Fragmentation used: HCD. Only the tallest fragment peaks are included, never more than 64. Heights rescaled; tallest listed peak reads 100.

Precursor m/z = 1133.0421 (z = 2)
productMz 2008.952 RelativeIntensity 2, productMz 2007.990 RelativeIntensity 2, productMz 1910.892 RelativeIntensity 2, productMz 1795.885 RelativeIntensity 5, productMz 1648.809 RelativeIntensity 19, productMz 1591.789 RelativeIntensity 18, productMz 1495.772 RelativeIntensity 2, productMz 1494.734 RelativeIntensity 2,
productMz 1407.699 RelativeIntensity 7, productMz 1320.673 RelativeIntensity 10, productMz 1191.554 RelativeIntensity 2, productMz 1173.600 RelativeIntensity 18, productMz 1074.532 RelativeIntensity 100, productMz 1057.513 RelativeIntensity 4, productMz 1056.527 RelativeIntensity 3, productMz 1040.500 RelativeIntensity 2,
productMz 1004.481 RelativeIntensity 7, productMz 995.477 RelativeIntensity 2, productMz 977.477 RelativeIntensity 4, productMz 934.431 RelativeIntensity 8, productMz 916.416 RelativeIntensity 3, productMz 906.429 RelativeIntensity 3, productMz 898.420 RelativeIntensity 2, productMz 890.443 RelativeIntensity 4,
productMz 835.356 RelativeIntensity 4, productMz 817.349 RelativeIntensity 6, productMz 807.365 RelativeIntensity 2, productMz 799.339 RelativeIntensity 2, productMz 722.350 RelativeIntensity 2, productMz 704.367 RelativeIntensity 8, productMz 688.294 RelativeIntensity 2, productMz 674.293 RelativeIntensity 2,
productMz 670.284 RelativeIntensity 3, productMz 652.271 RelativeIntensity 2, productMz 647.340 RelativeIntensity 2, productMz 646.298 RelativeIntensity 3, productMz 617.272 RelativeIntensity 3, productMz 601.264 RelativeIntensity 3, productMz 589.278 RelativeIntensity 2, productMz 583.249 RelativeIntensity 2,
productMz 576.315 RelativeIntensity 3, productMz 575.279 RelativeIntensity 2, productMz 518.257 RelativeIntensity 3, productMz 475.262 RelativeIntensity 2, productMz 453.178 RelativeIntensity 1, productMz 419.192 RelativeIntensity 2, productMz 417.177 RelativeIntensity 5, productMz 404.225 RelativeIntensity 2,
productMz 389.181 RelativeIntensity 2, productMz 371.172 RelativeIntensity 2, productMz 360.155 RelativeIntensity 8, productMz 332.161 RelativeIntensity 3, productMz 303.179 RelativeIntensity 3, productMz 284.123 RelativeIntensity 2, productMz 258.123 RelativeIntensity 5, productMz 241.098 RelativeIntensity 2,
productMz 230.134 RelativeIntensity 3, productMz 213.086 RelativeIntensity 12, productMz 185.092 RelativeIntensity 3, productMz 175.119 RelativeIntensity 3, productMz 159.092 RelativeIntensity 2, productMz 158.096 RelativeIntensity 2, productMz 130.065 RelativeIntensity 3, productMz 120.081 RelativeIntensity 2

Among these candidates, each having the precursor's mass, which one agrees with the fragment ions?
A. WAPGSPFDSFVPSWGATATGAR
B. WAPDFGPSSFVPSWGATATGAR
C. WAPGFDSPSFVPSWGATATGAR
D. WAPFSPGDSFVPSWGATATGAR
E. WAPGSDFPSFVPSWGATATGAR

Candidate B: WAPDFGPSSFVPSWGATATGAR. How many b and y ions does each candidate match? 18 for A, 23 for B, 20 for C, 19 for D and 18 for E.

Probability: 0.99
Fragment ions:
120.08,imm(F)
159.09,imm(W)
175.12,y1
185.09,int. PS
213.09,int. PD
258.12,b2
284.12,int. APD
303.18,y3
360.16,int. PDF
371.17,int. PSW
389.18,int. FGPS
404.23,y4
417.18,int. PDFG
419.19,int. PSSF
475.26,y5
576.32,y6
589.28,a5
601.26,int. PDFGPS
617.27,b5
646.30,a6
647.34,y7
674.29,b6
704.37,y8
890.44,y9
977.48,y10
995.48,y20-H2O++
1004.48,y20++
1056.53,y11-H2O
1057.51,y11-NH3
1074.53,y11
1173.60,y12
1191.55,b11
1320.67,y13
1407.70,y14
1494.73,y15
1591.79,y16
1648.81,y17
1795.89,y18
1910.89,y19